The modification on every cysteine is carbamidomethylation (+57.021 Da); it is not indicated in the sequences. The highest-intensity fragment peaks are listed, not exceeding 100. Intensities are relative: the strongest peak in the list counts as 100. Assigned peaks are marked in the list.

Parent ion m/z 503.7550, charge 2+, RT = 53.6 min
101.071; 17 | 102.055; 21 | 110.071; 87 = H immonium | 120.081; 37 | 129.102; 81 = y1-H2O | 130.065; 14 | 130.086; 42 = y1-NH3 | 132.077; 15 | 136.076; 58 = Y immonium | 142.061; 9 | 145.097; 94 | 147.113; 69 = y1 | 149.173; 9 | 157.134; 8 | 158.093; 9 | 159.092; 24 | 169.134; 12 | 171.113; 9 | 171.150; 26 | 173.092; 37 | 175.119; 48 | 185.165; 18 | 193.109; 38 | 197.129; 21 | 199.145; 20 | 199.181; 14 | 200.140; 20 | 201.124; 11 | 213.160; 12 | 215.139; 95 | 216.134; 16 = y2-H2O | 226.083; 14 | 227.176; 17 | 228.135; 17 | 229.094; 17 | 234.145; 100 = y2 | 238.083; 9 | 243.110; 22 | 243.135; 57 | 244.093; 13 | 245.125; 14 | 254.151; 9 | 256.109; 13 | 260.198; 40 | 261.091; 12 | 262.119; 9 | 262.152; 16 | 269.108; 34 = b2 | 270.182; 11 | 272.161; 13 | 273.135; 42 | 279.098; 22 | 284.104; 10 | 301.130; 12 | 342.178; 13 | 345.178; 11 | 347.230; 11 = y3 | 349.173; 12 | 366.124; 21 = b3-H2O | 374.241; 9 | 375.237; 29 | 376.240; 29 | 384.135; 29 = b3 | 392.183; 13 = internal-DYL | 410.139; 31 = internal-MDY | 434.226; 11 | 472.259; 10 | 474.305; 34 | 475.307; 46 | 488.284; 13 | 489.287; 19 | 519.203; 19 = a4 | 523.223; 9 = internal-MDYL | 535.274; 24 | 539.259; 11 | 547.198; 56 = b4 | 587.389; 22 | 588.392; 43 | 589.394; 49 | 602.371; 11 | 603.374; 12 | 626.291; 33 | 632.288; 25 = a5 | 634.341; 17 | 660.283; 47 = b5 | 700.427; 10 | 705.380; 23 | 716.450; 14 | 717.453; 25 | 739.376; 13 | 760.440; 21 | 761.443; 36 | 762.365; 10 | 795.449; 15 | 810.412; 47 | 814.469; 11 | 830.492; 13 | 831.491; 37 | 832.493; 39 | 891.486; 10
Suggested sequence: HMDYLISK 0.90
Formula: C45H71N11O13S; Calculated monoisotopic mass: 1005.4954 Da; Matched intensity: 29%; Bonds covered: 6 of 7; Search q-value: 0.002; Source protein: Dihydrodipicolinate synthetase family (dapA, D5RB61); Protein positions: 29-36; Protein's organism: Fusobacterium nucleatum; Neutral mass: 1005.495 Da; Order not fixed by the main ion series: H1-M2
Probable co-eluting peptide: NWAVTAESK, 2+, precursor 503.25. Ions: b2 301.130, y4 434.226, y5 535.274, y6 634.341, y7 705.380

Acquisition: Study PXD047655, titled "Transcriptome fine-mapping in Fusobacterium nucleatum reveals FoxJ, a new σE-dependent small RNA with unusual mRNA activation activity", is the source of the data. The sample comes from Fusobacterium nucleatum subsp. nucleatum ATCC 23726. Sample details: strain: ATCC 23726; material: cells; genome: NZ_CP028109.1. Cleaved with trypsin. Run on Orbitrap Fusion, fragmented with HCD.